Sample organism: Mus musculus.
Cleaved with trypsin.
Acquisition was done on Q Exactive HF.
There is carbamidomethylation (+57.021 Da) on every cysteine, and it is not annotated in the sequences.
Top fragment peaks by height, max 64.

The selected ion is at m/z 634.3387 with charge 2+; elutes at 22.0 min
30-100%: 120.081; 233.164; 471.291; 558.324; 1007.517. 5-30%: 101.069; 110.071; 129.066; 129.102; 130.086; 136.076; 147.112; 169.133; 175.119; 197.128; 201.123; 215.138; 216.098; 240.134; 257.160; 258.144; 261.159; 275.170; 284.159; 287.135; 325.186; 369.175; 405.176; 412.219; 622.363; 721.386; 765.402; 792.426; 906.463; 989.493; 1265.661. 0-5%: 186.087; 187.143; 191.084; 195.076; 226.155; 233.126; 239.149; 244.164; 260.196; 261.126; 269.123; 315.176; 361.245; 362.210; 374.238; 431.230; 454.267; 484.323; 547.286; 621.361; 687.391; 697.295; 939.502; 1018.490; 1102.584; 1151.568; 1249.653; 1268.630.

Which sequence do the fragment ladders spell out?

In neutral form, the 2+ precursor at m/z 634.3387 has a mass of 1266.663 Da.

Series: y; read from: C-terminus; start: water plus a proton (19.018):
y1 147.112: +128.094 = K
y2 275.170: +128.058 = Q
y3 374.238: +99.068 = V
y4 471.291: +97.053 = P
y5 558.324: +87.033 = S
y6 721.386: +163.062 = Y
y7 792.426: +71.040 = A
y8 906.463: +114.037 = N
y9 1007.517: +101.054 = T
Last y -> MH+ (whole peptide): 260.15 = tentatively F + L/I, order unknown

Start at 1.007 (a proton) and follow the b series from the N-terminus:
b2 261.159: +260.152 = tentatively F + L/I, order unknown
b3 362.210: +101.051 = T
b5 547.286: +185.076 = tentatively A + N, or G + Q, order unknown

Together the steps give {260.152}TNAYSPVQK, with each open stretch written as its mass.

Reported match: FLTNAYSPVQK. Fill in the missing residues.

- FL: calculated 260.152, observed 260.152
The whole peptide comes to 1266.661 Da, against 1266.663 measured.

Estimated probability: 99%
What each peak is:
101.069 → imm Q
120.081 → imm F
129.102 → y1-18
130.086 → y1-17
136.076 → imm Y
147.112 → y1
169.133 → int. PV-28
186.087 → int. NA
187.143 → int. LT-28
197.128 → int. PV
215.138 → int. LT
216.098 → int. TN
233.164 → a2
257.160 → y2-18
258.144 → y2-17
261.159 → b2
269.123 → int. TNA-18
275.170 → y2
284.159 → int. SPV
287.135 → int. TNA
325.186 → int. PVQ
362.210 → b3
374.238 → y3
412.219 → int. SPVQ
454.267 → y4-17
471.291 → y4
547.286 → b5
558.324 → y5
721.386 → y6
792.426 → y7
906.463 → y8
1007.517 → y9
1102.584 → y10-18